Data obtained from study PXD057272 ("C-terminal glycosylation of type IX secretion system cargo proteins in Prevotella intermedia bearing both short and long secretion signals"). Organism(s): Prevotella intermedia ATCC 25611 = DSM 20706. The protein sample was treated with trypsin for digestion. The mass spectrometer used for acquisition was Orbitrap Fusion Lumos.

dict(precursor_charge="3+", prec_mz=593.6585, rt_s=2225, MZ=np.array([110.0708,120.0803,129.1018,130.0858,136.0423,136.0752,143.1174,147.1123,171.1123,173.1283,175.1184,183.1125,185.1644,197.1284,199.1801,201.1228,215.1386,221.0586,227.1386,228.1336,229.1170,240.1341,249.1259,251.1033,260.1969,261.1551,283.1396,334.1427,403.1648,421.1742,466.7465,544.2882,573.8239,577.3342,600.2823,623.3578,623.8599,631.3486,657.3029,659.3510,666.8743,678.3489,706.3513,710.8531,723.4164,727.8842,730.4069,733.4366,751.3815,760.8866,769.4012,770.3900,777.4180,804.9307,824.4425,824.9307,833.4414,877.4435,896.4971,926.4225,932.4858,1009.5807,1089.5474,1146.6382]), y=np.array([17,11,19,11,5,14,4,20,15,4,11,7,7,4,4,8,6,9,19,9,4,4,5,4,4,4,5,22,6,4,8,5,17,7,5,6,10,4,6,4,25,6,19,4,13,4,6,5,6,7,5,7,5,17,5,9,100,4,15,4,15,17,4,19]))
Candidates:
- IGM(+31.99)ISVHLYRPFSVK	very likely, 90%
Molecular formula: C82H131N21O21S
Calculated monoisotopic mass: 1777.9549 Da
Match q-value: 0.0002
Measured neutral mass: 1777.954 Da
Interpreted peaks:
- y1, 147.1123
- y5, 577.3342
- y6, 733.4366
- y7, 896.4971
- y8, 1009.5807
- y9, 1146.6382
- y9++, 573.8239
- y10++, 623.3578
- y11++, 666.8743
- y12++, 723.4164
- y13++, 804.9307
- y14++, 833.4414
- b2, 171.1123
- b3, 334.1427
- b7, 770.3900
- y1-H2O, 129.1018
- y1-NH3, 130.0858
- y14-H2O++, 824.4425
- y14-NH3++, 824.9307
- a2, 143.1174
- int. IS-CO, 173.1283
- int. IS-H2O, 183.1125
- int. IS, 201.1228
- int. GM(+31.99), 221.0586
- int. GM(+31.99)IS, 421.1742
- imm H, 110.0708
- imm F, 120.0803
- imm Y, 136.0752